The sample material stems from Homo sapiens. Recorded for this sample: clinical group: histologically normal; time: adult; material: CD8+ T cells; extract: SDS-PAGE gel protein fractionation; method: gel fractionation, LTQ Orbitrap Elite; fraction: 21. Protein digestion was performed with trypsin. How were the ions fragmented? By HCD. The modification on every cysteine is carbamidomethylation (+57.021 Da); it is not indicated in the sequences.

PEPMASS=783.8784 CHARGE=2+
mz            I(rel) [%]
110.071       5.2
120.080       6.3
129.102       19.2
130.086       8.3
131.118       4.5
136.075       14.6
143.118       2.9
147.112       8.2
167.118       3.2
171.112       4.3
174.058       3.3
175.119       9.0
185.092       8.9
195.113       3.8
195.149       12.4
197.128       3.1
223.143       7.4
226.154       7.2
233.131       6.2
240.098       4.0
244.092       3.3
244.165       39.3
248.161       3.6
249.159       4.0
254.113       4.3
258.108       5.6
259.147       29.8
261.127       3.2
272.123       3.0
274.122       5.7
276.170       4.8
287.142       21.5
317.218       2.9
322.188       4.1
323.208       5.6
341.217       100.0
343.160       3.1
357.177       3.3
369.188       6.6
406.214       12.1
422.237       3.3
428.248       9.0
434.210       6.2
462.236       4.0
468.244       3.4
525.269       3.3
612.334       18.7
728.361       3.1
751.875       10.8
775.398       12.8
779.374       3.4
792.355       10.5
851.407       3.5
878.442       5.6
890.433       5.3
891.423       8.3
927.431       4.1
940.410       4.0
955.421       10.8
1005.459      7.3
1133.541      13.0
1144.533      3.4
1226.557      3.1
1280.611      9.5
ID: (+42.01)-MLFKDDYPSSPPK (confidence 0.99)
PTMs: acetylation on the N-terminus; Bonds covered: 10 of 12; Measured neutral mass: 1565.742 Da; Residues the ladder does not order: P8-S9
Fragment matches: 120.080: imm. F, 129.102: y1-H2O+, 130.086: y1-NH3+, 136.075: imm. Y, 147.112: y1+, 167.118: int. PP-CO, 174.058: b1+, 185.092: int. PS, 195.113: int. PP, 226.154: y2-H2O+, 244.165: y2+, 254.113: int. PSS-H2O, 259.147: a2+, 272.123: int. PSS, 276.170: int. FK, 287.142: b2+, 323.208: y3-H2O+, 341.217: y3+, 406.214: a3+, 428.248: y4+, 434.210: b3+, 612.334: y6+, 775.398: y7+, 792.355: b6+, 927.431: a7+, 955.421: b7+, 1005.459: y9+, 1133.541: y10+, 1280.611: y11+